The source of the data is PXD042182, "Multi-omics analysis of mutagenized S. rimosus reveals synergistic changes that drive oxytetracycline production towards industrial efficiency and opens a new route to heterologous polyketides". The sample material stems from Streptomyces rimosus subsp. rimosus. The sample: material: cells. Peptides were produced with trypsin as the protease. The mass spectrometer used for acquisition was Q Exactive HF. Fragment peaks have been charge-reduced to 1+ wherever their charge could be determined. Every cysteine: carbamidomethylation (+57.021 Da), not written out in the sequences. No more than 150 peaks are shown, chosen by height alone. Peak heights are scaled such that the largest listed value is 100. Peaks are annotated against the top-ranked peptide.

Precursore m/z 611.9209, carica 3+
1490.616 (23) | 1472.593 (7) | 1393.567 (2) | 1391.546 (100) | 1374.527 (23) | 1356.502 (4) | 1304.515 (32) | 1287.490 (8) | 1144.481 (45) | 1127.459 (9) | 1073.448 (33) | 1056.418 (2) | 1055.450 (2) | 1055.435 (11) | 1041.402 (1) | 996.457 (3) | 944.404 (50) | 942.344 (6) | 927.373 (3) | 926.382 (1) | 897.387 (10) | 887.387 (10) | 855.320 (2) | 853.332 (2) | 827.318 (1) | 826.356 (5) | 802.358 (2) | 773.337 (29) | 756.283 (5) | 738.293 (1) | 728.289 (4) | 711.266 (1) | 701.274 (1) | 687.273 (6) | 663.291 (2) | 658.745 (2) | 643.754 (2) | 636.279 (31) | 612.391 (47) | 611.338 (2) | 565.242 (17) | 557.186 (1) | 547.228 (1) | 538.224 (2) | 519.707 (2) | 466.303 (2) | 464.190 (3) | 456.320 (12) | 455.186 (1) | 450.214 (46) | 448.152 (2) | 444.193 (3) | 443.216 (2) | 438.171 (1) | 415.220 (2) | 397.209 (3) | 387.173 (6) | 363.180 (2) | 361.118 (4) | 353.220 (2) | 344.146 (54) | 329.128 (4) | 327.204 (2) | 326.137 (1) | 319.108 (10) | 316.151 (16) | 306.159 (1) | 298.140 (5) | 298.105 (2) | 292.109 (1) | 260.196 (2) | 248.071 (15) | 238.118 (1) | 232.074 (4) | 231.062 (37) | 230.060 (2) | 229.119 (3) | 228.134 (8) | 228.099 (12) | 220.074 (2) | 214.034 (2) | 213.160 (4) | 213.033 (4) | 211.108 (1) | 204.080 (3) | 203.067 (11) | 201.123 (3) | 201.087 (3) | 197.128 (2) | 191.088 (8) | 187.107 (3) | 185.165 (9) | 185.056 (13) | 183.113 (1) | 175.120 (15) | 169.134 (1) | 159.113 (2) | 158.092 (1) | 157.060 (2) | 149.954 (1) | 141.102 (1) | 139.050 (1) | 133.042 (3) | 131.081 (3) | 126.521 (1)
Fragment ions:
1391.546	y13
344.146	b3
944.404	y9
450.214	y4
1144.481	y11
231.062	b2
1073.448	y10
1304.515	y12
636.279	y6
773.337	y7
1490.616	y14
1374.527	y13-NH3
565.242	y5
316.151	a3
248.071	int(SC)
175.120	y1
203.067	a2
1055.435	y10-H2O
319.108	int(SCA)
887.387	y8
185.165	int(LV-CO)
1127.459	y11-NH3
1287.490	y12-NH3
1472.593	y14-H2O
687.273	y13-H2O++
387.173	y7++
232.074	int(CA)
361.118	int(CAE)
213.160	int(LV)
133.042	imm C(cam)
927.373	y9-NH3
204.080	int(CA-CO)
464.190	y9-NH3++
229.119	int(DL)
201.087	int(AE)
201.123	int(DL-CO)
444.193	y8++
187.107	int(VS)
643.754	y12-H2O++
443.216	b4
220.074	int(SC-CO)
448.152	int(SCAE)
415.220	a4
363.180	y3
802.358	y15++
1056.418	y10-NH3
230.060	int(SC-H2O)
159.113	int(VS-CO)
306.159	y2
158.092	y1-NH3
547.228	y5-H2O
326.137	b3-H2O
Proposed peptide: DDLVSCAEGNHADSGMR (0.99)
Molecular formula: C70H112N24O30S2
Precursor mass error: -0.5 ppm
Protein match: DUF2795 domain-containing protein (SRIMR7_08380, A0ABY3YW40)
Location: 23-39
Taxon: Streptomyces rimosus
Order not shown by the fragments: none